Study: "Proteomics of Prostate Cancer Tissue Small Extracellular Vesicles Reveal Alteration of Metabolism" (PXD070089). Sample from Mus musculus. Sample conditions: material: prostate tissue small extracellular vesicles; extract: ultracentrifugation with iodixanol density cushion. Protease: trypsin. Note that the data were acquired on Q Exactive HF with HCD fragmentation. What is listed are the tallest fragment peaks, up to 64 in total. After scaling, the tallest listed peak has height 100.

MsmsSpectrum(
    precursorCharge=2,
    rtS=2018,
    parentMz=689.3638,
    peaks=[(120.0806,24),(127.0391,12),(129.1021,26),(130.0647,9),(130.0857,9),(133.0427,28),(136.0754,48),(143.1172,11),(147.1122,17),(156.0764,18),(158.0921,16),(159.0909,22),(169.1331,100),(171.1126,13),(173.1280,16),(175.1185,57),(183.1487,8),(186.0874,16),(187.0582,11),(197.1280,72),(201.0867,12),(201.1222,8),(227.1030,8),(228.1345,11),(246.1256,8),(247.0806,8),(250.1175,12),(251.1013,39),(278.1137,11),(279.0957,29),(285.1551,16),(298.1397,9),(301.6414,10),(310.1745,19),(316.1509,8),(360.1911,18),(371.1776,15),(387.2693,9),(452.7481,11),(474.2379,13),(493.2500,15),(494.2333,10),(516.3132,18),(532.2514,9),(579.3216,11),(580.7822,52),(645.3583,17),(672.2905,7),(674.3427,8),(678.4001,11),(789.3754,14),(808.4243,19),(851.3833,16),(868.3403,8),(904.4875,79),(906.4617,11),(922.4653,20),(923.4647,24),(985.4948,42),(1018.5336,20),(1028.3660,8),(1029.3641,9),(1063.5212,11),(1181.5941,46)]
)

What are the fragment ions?
169.13 → a2+
904.49 → y8+
197.13 → b2+
175.12 → y1+
136.08 → imm. Y
1181.59 → y10+
1018.53 → y9+
360.19 → b3+
158.09 → y1-NH3+
474.24 → b4+
452.75 → y8++
579.32 → y5+

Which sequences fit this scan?
1) PVYNPEVVAAYR | 99%

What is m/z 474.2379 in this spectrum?
For m/z 474.2379, the assignment is b4+: the first 4 residues (PVYN), charge 1+.

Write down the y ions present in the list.
y1, y5, y8, y9 and y10.

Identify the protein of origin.
Myosin-2 (Myh2, G3UW82), residues 133 to 144 (shared; other genes: 3).

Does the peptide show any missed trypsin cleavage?
None present.